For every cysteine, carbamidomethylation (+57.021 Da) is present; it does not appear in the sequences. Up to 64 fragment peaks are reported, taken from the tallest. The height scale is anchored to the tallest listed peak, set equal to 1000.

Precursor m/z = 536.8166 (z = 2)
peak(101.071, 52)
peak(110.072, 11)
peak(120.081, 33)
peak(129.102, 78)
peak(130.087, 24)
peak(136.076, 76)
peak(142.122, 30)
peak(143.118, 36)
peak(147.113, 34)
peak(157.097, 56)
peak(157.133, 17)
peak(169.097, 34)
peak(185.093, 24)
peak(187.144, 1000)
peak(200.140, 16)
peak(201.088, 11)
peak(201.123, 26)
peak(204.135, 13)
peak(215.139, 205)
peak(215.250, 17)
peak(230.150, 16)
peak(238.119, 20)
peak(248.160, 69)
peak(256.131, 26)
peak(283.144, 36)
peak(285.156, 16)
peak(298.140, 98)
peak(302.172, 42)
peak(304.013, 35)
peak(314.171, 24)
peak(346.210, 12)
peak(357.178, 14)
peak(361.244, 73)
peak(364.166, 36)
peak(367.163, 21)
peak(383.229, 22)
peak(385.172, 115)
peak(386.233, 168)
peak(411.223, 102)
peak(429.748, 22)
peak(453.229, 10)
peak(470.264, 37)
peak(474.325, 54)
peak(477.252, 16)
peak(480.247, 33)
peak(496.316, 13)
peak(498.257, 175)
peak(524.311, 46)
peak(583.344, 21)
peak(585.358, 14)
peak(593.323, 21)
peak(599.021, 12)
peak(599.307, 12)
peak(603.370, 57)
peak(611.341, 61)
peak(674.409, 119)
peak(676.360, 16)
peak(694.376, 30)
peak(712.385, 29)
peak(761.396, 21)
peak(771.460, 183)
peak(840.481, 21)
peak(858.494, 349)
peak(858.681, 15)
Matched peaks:
y1	147.113
y2	248.160
y3	361.244
y4	474.325
y5	603.370
y6	674.409
y7	771.460
y7 2+	386.233
y8	858.494
y8 2+	429.748
b2	215.139
b3	302.172
b5	470.264
b6	599.307
b7	712.385
y1-H2O	129.102
y1-NH3	130.087
y2-H2O	230.150
y5-H2O	585.358
y8-H2O	840.481
b7-H2O	694.376
a2	187.144
int SP-CO	157.097
int PA	169.097
int SP	185.093
int AE	201.088
int IS	201.123
int SPA-H2O	238.119
int SPA	256.131
int PAE	298.140
int AEI	314.171
int SPAE	385.172
int PAEI	411.223
int PAEII	524.311
Sequences that fit:
#1 TISPAEIITK (0.99)
Modifications: none; Elemental formula: C48H85N11O16; Mass error: +1.0 ppm; Explained intensity: 78%; Bond coverage: 8 of 9; Source protein: 2-oxoglutarate-acceptor oxidoreductase subunit (oorA, A0AAI8MNW6); Taxon: Helicobacter cinaedi; Precursor neutral mass: 1071.619 Da

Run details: Biological source: Helicobacter cinaedi CCUG 18818 = ATCC BAA-847. Conditions of this sample: strain: ATCC BAA-847. The proteins had been digested by trypsin. Acquired on Q Exactive HF.